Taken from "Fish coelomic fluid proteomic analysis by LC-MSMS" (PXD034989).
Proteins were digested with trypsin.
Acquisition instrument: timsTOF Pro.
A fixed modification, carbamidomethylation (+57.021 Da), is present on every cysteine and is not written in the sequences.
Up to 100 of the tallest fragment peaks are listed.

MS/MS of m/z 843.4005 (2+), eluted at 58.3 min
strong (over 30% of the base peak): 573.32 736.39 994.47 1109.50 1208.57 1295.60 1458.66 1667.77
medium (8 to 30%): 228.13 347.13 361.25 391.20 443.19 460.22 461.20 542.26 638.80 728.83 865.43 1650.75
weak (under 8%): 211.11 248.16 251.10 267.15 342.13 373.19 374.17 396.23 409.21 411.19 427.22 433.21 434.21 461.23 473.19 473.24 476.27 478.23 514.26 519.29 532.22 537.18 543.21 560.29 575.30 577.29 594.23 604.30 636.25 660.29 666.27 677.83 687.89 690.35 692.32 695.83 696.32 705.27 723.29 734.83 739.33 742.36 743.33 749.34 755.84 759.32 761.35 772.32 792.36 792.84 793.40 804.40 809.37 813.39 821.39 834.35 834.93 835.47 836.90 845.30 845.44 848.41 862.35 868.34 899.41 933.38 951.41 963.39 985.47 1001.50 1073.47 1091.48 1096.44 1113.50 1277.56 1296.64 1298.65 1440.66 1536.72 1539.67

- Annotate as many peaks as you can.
  - 248.16: y2
- 361.25: y3
- 476.27: y4
- 573.32: y5
- 736.39: y6
- 865.43: y7
- 433.21: y7 2+
- 994.47: y8
- 1109.50: y9
- 1208.57: y10
- 1295.60: y11
- 1458.66: y12
- 228.13: b2
- 391.20: b3
- 478.23: b4
- 577.29: b5
- 692.32: b6
- 1539.67: b13
- 1091.48: y9-H2O
- 1440.66: y12-H2O
- 211.11: b2-NH3
- 373.19: b3-H2O
- 374.17: b3-NH3
- 460.22: b4-H2O
- 461.20: b4-NH3
- 933.38: b8-NH3
- 1096.44: b9-NH3
- 251.10: YS internal
- 427.22: PDLT internal
- 473.19: VDEE internal
- 537.18: DEEY internal

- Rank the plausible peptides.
  * LNYSVDEEYPDLTK (high)

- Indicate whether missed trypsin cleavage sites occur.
  No site was missed.

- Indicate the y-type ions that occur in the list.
  y2, y3, y4, y5, y6, y7, y8, y9, y10, y11 and y12.

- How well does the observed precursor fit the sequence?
  The m/z should be 843.3989 in theory, so the error is +1.9 ppm.